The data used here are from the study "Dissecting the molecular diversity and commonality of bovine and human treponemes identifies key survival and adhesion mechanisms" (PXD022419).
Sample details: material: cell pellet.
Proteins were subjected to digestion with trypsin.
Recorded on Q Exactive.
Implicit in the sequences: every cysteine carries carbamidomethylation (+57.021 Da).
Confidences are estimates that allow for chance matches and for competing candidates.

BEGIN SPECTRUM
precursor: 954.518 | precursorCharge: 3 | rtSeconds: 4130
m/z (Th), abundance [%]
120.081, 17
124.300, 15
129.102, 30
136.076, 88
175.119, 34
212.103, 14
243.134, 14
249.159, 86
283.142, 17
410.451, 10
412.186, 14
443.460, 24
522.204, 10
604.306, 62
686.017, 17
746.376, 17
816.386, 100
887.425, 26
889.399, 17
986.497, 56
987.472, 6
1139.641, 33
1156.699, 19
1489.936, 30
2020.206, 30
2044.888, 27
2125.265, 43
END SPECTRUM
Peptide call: ELIKIENLADPNAELVIVAPDSGAVDR
Probability: 90%
Mods: none
Chemical formula: C125H209N33O43
Monoisotopic mass: 2860.5182 Da
Bond coverage: 7 of 26
Protein match: ribose-phosphate diphosphokinase (HMPREF9195_00890, A0AA87NSQ1)
Precursor neutral mass: 2860.532 Da
Annotation:
175.12 y1+ +R
604.31 y6+
816.39 y8+ +PD
887.43 y9+ +A
986.50 y10+ +V
243.13 b2+ +EL
1139.64 b10+
283.14 int. PNA
412.19 int. PNAE